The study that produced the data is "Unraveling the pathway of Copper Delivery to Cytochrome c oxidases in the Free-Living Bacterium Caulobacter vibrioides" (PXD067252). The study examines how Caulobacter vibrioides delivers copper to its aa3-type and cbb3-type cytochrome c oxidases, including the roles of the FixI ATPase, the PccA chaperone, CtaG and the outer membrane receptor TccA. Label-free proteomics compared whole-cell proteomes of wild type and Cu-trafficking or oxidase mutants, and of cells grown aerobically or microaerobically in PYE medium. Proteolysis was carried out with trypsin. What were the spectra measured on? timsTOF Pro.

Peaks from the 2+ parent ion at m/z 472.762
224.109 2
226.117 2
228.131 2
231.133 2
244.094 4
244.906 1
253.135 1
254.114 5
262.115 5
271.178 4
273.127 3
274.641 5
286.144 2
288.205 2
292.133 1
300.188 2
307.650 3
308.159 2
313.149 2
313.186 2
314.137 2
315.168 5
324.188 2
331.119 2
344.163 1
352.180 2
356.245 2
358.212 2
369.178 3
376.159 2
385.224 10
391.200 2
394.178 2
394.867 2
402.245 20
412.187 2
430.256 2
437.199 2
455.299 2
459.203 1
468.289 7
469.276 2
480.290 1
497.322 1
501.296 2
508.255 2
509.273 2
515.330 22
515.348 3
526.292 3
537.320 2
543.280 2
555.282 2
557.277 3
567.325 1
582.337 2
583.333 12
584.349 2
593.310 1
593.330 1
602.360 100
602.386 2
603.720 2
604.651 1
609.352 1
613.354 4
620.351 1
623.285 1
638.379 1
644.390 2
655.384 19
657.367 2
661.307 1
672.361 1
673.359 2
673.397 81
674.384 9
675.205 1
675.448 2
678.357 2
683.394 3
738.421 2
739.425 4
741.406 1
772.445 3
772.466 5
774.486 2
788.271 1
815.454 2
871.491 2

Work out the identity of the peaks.
288.205 → y(2) +LR
402.245 → y(3) +N
515.330 → y(4) +L
602.360 → y(5) +S
673.397 → y(6) +A
772.466 → y(7) +V
543.280 → b(6)
271.178 → y(2)-NH3
497.322 → y(4)-H2O
584.349 → y(5)-H2O
655.384 → y(6)-H2O
254.114 → b(3)-H2O
412.187 → b(5)-H2O
315.168 → SLN internal

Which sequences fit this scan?
1) GDVASLNLR: firm

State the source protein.
TonB-dependent outer membrane receptor (CCNA_01034, A0A0H3C8G9), residues 195 to 203.

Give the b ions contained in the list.
b6.